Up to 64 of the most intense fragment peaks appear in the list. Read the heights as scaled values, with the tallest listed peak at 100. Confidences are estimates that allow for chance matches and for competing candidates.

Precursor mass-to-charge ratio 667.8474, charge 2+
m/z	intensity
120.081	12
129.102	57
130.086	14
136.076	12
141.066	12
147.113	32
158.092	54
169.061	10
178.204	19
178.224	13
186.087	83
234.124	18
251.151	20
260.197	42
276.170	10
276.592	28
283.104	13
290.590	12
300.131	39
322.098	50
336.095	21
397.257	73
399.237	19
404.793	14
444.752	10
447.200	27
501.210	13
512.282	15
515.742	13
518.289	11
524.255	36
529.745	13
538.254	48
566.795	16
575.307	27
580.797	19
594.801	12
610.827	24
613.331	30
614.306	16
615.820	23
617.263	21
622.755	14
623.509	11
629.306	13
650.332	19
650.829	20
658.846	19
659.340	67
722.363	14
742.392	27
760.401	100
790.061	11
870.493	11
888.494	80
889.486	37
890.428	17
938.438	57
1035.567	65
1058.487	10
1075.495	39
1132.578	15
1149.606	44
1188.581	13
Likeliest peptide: NANFKFTDHLK (prob. 0.99)
Mods: none
Monoisotopic mass: 1333.6779 Da
Precursor mass error: +1.8 ppm
Bonds covered: 10 of 10
Precursor neutral mass: 1333.680 Da
Residues the ladder does not order: none
Interpreted peaks:
m/z 120.081: F immonium
m/z 129.102: y(1)-H2O+
m/z 130.086: y(1)-NH3+
m/z 147.113: y(1)+
m/z 158.092: a(2)+
m/z 169.061: b(2)-NH3+
m/z 186.087: b(2)+
m/z 251.151: internal HL
m/z 260.197: y(2)+
m/z 276.170: internal FK
m/z 283.104: b(3)-NH3+
m/z 300.131: b(3)+
m/z 397.257: y(3)+
m/z 444.752: y(7)++
m/z 447.200: b(4)+
m/z 501.210: internal FTDH
m/z 512.282: y(4)+
m/z 518.289: y(8)++
m/z 529.745: b(9)-NH3++
m/z 538.254: b(9)++
m/z 566.795: y(9)-NH3++
m/z 575.307: y(9)++
m/z 594.801: b(10)++
m/z 610.827: y(10)++
m/z 613.331: y(5)+
m/z 658.846: prec-H2O++
m/z 659.340: prec-NH3++
m/z 722.363: b(6)+
m/z 742.392: y(6)-H2O+
m/z 760.401: y(6)+
m/z 870.493: y(7)-H2O+
m/z 888.494: y(7)+
m/z 938.438: b(8)+
m/z 1035.567: y(8)+
m/z 1075.495: b(9)+
m/z 1132.578: y(9)-NH3+
m/z 1149.606: y(9)+
m/z 1188.581: b(10)+

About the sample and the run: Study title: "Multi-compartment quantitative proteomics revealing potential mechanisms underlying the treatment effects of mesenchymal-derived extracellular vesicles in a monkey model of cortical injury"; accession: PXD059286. The sample was taken from Macaca mulatta. High Select depletion of abundant plasma proteins, detergent-cocktail extraction, precipitation and on-pellet trypsin digestion (SEPOD); nano-LC on 65 cm CSH C18 column, 180 min gradient, Orbitrap Fusion Lumos DDA, 240k MS1, HCD MS2 in Orbitrap. Proteins were subjected to digestion with trypsin. Instrument: Orbitrap Fusion Lumos; fragmentation: HCD.